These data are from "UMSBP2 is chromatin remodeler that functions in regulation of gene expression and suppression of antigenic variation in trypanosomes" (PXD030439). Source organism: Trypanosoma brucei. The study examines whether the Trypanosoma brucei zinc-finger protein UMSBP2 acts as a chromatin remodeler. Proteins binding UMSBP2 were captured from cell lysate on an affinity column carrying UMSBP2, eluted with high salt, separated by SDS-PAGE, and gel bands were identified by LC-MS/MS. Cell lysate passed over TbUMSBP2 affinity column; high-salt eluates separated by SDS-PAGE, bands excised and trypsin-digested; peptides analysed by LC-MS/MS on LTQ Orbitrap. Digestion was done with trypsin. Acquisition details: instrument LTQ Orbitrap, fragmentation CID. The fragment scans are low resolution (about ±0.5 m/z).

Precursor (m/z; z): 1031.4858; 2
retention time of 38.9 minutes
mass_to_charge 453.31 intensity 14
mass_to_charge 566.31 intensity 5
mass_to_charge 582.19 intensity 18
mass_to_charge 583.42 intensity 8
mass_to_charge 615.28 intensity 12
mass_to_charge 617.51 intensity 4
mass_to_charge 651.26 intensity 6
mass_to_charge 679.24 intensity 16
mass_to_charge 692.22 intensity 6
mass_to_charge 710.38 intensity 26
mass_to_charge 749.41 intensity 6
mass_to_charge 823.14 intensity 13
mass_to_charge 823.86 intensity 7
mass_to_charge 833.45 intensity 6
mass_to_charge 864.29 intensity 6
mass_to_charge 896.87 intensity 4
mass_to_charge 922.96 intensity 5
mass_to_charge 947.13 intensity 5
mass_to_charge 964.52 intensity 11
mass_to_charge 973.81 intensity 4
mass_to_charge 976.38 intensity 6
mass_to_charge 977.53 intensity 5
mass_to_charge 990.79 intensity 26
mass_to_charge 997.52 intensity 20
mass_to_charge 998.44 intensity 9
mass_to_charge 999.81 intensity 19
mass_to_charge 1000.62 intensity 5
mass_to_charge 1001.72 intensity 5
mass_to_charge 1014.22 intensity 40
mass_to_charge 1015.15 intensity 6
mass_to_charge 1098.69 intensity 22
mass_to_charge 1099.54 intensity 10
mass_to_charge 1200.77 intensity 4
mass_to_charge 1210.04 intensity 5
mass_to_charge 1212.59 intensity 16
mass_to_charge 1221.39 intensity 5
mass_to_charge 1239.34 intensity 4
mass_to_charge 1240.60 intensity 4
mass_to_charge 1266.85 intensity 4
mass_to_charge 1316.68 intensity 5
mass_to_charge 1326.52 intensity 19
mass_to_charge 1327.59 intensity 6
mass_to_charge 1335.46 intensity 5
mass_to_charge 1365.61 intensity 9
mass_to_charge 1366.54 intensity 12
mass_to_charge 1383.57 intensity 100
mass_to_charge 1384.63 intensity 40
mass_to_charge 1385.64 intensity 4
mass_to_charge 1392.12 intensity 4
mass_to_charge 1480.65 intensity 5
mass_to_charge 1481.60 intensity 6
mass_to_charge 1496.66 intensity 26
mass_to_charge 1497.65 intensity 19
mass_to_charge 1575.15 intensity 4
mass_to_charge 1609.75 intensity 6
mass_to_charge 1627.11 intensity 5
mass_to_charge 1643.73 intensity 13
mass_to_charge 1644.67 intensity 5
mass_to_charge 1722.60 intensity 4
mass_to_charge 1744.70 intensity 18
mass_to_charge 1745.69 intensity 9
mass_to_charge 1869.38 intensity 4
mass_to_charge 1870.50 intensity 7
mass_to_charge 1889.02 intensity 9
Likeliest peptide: M[Oxidation]AVTFIGNNTC[Propionamide]IQEMFR, 90%
Modified residues: oxidation on M1 and propionamide on C11; Chemical formula: C88H140N24O27S3; Theoretical neutral mass: 2060.9482 Da; Mass error: +4.3 ppm; Explained intensity: 67%; Cleavages seen: 12 of 16; Taxon: Trypanosoma brucei
Annotated peaks: 453.31 = y3 | 566.31 = b5 | 582.19 = y4 | 651.26 = a6 | 679.24 = b6 | 710.38 = y5 | 823.14 = y6 | 833.45 = b8-NH3 | 964.52 = b9 | 997.52 = y7 | 998.44 = y7 iso1 | 1098.69 = y8 | 1099.54 = y8 iso1 | 1212.59 = y9 | 1221.39 = b11-H2O | 1239.34 = b11 | 1326.52 = y10 | 1327.59 = y10 iso1 | 1335.46 = b12-NH3 | 1365.61 = y11-H2O | 1366.54 = y11-NH3 | 1383.57 = y11 | 1384.63 = y11 iso1 | 1480.65 = b13 | 1496.66 = y12 | 1497.65 = y12 iso1 | 1609.75 = b14 | 1643.73 = y13 | 1644.67 = y13 iso1 | 1722.60 = b15-H2O | 1744.70 = y14 | 1745.69 = y14 iso1